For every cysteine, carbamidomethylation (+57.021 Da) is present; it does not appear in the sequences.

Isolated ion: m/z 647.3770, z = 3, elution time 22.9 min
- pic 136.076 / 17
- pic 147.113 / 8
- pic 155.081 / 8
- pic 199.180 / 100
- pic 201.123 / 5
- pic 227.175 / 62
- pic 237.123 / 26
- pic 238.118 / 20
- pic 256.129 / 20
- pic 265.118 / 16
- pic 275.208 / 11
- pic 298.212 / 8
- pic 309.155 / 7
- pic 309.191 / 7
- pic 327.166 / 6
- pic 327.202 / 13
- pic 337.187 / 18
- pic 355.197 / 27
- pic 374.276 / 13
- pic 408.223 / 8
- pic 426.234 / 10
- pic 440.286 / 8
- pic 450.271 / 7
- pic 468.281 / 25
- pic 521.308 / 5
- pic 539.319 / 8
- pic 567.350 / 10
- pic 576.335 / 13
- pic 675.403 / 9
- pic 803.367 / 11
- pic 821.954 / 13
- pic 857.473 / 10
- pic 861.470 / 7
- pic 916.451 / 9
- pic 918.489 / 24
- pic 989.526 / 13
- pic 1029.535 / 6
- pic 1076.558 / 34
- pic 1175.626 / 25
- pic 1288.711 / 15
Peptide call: IIAPGTVIVSAGGEVSDVKK
ID confidence: 0.99
Matched intensity: 73%; Stretches of unproven order: P4-V7, G13-E14, S16-D17
Peak labels: y1 147.113, internal PG 155.081, a2 199.180, internal TV 201.123, b2 227.175, internal PGT-18 238.118, internal PGT 256.129, y2 275.208, b3 298.212, internal APGT 327.166, internal PGTV 355.197, y3 374.276, internal PGTVI 468.281, internal PGTVIV 567.350, y5 576.335, y6 675.403, y17^2 821.954, y18^2 857.473, y8 861.470, y9 918.489, y10 989.526, y11 1076.558, y12 1175.626, y13 1288.711

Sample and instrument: Digestion of the proteins employed trypsin. Instrument used: Q Exactive. Fragmentation used: HCD.